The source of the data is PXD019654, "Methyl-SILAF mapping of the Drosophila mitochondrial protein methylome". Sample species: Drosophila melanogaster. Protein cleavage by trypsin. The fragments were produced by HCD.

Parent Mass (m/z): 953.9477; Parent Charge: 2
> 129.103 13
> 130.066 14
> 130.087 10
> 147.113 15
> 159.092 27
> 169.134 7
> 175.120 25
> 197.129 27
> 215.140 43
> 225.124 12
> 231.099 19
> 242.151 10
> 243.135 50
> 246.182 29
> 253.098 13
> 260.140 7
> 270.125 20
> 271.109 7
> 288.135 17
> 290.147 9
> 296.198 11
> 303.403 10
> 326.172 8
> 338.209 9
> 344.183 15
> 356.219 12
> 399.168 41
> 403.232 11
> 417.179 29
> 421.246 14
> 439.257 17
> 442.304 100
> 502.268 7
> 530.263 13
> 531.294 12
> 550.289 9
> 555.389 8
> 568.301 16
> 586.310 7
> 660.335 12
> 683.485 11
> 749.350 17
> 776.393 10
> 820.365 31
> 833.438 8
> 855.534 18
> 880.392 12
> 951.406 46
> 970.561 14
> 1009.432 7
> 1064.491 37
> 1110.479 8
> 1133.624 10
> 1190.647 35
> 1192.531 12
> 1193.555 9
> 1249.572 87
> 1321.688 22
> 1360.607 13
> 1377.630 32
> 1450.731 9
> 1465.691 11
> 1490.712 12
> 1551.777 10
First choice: WTELQGQLMC[+57.0215]EQLDR
Probability: 99%
Modifications: carbamidomethylation on C10
Chemical formula: C80H127N23O27S2
Calculated mass: 1905.8713 Da
Mass error: +5.0 ppm
Bond coverage: 12 of 14
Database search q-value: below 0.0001
Neutral mass: 1905.881 Da
Peaks accounted for: immonium W at 159.092 | y1 at 175.120 | internal-EL-CO at 215.140 | internal-EL-H2O at 225.124 | internal-TE at 231.099 | internal-LQ at 242.151 | internal-EL at 243.135 | a2 at 260.140 | b2-H2O at 270.125 | b2 at 288.135 | y2 at 290.147 | internal-TEL-H2O at 326.172 | internal-TEL at 344.183 | b3-H2O at 399.168 | y3 at 403.232 | b3 at 417.179 | a4 at 502.268 | b4 at 530.263 | y4 at 531.294 | y5 at 660.335 | y6 at 820.365 | y7 at 951.406 | y8 at 1064.491 | y10 at 1249.572 | y11-NH3 at 1360.607 | y11 at 1377.630 | y12 at 1490.712